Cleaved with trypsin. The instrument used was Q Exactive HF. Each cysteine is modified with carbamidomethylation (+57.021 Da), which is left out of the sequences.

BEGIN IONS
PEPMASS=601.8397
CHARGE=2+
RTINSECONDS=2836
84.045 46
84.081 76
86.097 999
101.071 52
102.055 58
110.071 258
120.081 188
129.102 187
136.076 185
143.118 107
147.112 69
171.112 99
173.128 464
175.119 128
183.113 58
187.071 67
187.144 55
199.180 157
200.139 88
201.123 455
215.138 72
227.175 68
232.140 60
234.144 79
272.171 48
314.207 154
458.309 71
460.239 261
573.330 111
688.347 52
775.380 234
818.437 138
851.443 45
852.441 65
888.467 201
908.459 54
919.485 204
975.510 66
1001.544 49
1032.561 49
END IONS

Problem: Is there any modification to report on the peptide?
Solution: Nope.

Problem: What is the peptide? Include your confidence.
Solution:
- GIITGSTDGLLR: confident

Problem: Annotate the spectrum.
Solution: L/I immonium = 86.097 | y(9)^2 = 460.239 | y(9) = 919.485 | y(8) = 818.437 | y(1) = 175.119 | y(5) = 573.330 | a(2) = 143.118 | b(2) = 171.112 | y(4) = 458.309 | y(10) = 1032.561

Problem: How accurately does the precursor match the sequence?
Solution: Referenced to the computed m/z of 601.8406, the error is -1.5 ppm.

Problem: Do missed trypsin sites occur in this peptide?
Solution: None were missed.

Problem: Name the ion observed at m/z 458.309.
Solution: The peak at m/z 458.309 belongs to y(4), i.e. the last 4 residues (GLLR), charge 1+.